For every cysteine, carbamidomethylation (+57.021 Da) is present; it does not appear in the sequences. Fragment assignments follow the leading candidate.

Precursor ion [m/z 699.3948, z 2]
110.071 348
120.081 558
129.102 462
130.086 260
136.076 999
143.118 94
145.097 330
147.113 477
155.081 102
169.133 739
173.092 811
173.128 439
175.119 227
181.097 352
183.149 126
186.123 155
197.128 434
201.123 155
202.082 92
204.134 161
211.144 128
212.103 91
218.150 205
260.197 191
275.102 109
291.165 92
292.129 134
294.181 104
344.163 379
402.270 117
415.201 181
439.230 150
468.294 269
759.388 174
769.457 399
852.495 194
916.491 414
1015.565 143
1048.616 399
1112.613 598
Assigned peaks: 129.102 [y1-H2O], 130.086 [y1-NH3], 145.097 [a2], 147.113 [y1], 155.081 [b2-H2O], 173.092 [b2], 260.197 [y2], 344.163 [internal PVM[Oxidation]], 415.201 [internal PVM[Oxidation]A], 439.230 [internal PGNGI], 769.457 [y8], 852.495 [y9-CH4SO], 916.491 [y9], 1015.565 [y10], 1048.616 [y11-CH4SO], 1112.613 [y11]
ID: TALPVM[Oxidation]APGNGIIK
P(correct): 99%
PTMs: oxidation on M6; Calculated mass: 1396.7748 Da; Precursor error: +0.2 ppm; Intensity explained: 47%; Backbone bonds with an ion: 7 of 13; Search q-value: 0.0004; Order not shown by the fragments: T1-A2, A7-I12

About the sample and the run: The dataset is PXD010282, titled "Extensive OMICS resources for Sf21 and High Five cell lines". The study's record names Spodoptera frugiperda and Trichoplusia ni. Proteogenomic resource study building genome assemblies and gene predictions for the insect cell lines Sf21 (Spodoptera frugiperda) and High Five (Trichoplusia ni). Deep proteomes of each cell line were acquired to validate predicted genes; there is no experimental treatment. Recorded for this sample: strain: Sf21; material: cells; extract: tryptic peptides, high pH reversed-phase prefractionated; method: MaxQuant Andromeda peak list, HCD FTMS. The digestion used trypsin. The peak lists were processed by MaxQuant, which moves fragments of known charge to their 1+ m/z.